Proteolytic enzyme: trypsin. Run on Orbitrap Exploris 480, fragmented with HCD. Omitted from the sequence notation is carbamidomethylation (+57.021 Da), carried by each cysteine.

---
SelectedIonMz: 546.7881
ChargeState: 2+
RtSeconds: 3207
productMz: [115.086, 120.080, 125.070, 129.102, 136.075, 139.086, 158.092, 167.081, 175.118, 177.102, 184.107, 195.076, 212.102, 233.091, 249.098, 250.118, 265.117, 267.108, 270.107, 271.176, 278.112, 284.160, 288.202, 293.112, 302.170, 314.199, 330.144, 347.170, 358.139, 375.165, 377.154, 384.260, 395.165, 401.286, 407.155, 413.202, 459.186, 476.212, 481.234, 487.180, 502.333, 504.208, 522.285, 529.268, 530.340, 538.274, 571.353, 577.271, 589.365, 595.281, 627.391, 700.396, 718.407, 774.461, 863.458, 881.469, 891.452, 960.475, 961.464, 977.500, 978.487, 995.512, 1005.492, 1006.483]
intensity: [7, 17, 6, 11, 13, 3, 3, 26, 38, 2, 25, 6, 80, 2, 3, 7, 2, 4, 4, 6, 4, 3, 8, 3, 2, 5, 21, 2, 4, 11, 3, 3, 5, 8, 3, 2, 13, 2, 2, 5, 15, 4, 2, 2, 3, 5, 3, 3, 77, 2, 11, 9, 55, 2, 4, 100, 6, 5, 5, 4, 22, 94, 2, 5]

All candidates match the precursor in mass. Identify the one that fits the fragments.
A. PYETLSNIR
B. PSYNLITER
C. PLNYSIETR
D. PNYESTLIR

Choose D, PNYESTLIR. Number of matched b and y ions: 3 for A, 2 for B, 2 for C and 11 for D.

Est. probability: 0.99
What each peak is: y7 = 881.47; y8 = 995.51; b2 = 212.10; y5 = 589.37; y6 = 718.41; y1 = 175.12; a2 = 184.11; y8-17 = 978.49; y4 = 502.33; imm. Y = 136.08; b3 = 375.17; y6-18 = 700.40; y3 = 401.29; y2 = 288.20; internal NY-28 = 250.12; b2-17 = 195.08; y2-17 = 271.18; b4-17 = 487.18; prec-17^2 = 538.27; internal NY = 278.11; y7-18 = 863.46; b4 = 504.21; b3-17 = 358.14; y8-18 = 977.50; internal YE = 293.11; internal STL-18 = 284.16; y1-17 = 158.09; internal NYE = 407.16; y3-17 = 384.26; y5-18 = 571.35; internal YE-28 = 265.12; a3 = 347.17; a4 = 476.21; internal STL = 302.17